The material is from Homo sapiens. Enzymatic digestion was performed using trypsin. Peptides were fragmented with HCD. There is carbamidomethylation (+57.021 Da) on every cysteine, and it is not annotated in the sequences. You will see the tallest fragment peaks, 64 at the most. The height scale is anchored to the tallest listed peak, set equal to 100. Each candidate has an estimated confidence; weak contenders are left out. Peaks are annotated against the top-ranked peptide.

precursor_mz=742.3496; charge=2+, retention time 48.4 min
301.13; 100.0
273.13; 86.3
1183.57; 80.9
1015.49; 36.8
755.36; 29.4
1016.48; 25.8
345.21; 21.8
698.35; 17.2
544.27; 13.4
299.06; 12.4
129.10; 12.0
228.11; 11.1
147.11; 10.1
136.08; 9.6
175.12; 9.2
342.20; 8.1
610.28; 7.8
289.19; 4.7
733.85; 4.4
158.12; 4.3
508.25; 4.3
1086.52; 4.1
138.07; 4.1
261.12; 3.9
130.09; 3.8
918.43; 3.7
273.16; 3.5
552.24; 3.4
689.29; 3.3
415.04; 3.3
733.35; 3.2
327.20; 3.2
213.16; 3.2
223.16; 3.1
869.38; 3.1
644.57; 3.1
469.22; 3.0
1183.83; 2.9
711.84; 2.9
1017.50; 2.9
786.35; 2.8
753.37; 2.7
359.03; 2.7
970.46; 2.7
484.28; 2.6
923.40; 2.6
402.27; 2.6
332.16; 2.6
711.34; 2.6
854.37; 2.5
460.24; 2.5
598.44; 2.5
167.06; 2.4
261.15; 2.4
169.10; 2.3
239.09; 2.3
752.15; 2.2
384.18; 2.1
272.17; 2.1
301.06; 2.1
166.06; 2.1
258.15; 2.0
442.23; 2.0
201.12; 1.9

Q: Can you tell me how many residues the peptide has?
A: 14 residues in total.

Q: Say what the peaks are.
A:
147.11  y1
544.27  y5
698.35  y7
755.36  y8
918.43  y9
1015.49  y10
508.25  y10(2+)
1086.52  y11
1183.57  y12
301.13  b2
469.22  b4
786.35  b7
129.10  y1-H2O
130.09  y1-NH3
273.13  a2
733.35  prec-H2O(2+)
733.85  prec-NH3(2+)
169.10  int(PA)
261.12  int(YP)
332.16  int(YPA)
552.24  int(PGPGQD)
136.08  imm(Y)

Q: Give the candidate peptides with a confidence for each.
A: HYPAPYGPGPGQDK [0.99]

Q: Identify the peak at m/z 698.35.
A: Ion y7 is the peak at m/z 698.35: the last 7 residues (PGPGQDK), charge 1+.

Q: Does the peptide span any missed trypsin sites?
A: Zero missed sites.